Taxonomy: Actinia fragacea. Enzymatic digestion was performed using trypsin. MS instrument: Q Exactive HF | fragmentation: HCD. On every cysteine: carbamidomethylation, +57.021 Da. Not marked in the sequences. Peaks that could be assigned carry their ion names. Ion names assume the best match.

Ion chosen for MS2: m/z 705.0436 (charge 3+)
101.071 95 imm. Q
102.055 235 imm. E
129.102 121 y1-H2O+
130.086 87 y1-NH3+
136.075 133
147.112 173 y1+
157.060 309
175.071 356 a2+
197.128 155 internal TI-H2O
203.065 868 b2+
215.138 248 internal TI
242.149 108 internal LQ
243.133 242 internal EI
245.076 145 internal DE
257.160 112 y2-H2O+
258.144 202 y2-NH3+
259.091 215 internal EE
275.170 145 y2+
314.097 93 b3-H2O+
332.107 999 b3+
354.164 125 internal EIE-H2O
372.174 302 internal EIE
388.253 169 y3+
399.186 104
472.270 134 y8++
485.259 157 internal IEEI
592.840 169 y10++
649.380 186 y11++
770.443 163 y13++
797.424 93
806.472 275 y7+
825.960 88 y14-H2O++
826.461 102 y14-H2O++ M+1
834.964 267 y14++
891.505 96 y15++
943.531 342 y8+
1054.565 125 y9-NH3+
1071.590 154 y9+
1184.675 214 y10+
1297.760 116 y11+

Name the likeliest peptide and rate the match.
SDEIEEIILQHGFTILQK (firm, 99%)

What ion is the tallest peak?
That peak, m/z 332.107, is b3+: the first 3 residues (SDE), charge 1+.